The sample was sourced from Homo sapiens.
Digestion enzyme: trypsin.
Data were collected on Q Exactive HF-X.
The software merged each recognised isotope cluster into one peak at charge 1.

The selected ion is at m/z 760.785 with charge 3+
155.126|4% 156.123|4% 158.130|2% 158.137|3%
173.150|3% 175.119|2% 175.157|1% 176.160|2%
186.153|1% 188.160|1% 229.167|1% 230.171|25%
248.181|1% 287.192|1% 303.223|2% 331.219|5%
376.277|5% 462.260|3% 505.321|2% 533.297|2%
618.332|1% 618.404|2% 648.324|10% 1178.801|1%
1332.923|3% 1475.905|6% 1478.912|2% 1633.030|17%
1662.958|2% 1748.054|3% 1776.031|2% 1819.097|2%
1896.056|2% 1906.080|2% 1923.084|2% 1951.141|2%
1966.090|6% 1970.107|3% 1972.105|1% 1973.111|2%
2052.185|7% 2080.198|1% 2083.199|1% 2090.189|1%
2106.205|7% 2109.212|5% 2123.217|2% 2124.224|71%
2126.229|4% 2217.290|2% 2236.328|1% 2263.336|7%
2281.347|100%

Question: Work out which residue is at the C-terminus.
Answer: That is lysine (K).

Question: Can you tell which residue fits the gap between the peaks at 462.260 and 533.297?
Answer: Gap 71.037: alanine (A), residue mass 71.037.

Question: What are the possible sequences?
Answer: [TMT6plex]-TMADGNEK[TMT6plex]K[TMT6plex]LEK[TMT6plex]
Confidence in the match: confident, 99%

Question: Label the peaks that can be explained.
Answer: 230.17: whole tag; 303.22: a1; 331.22: b1; 376.28: y1; 462.26: b2; 505.32: y2; 533.30: b3; 618.40: y3; 648.32: b4; 1332.92: y5; 1633.03: y8; 1662.96: b9; 1748.05: y9; 1776.03: b10; 1819.10: y10

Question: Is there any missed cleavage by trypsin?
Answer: 2, namely after K8 and K9.

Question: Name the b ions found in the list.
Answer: b1, b2, b3, b4, b9 and b10.